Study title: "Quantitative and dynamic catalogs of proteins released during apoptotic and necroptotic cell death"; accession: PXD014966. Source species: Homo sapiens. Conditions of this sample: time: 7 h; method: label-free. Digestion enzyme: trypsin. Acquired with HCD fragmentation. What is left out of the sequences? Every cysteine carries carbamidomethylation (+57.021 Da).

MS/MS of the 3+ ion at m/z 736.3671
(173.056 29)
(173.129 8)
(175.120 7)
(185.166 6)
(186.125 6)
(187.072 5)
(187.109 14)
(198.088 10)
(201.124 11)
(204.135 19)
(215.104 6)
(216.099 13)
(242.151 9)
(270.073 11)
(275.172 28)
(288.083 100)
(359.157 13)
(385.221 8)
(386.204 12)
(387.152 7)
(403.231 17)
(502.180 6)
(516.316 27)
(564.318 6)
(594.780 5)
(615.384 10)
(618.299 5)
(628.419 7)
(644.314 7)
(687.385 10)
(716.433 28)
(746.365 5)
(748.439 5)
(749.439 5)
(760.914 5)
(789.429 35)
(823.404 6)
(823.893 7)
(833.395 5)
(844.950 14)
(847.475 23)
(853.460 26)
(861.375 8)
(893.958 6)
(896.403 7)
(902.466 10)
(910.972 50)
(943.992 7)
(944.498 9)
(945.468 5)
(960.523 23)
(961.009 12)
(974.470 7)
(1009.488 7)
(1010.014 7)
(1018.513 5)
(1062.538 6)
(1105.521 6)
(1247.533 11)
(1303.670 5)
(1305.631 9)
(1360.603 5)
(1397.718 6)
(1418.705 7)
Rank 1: DGDVDQGFREQLMTVLQAGK
Certainty: 99%
Mass error: +4.8 ppm
Explained intensity: 69%
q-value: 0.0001
Peak labels:
* 204.14 = y2
* 275.17 = y3
* 403.23 = y4
* 516.32 = y5
* 615.38 = y6
* 716.43 = y7
* 847.48 = y8
* 687.39 = y12 2+
* 760.91 = y13 2+
* 789.43 = y14 2+
* 853.46 = y15 2+
* 910.97 = y16 2+
* 173.06 = b2
* 288.08 = b3
* 387.15 = b4
* 502.18 = b5
* 1247.53 = b11
* 186.13 = y2-H2O
* 187.11 = y2-NH3
* 385.22 = y4-H2O
* 386.20 = y4-NH3
* 844.95 = y15-NH3 2+
* 902.47 = y16-NH3 2+
* 270.07 = b3-H2O
* 359.16 = a4
* 173.13 = int TV-CO
* 201.12 = int TV
* 215.10 = int DV
* 242.15 = int QL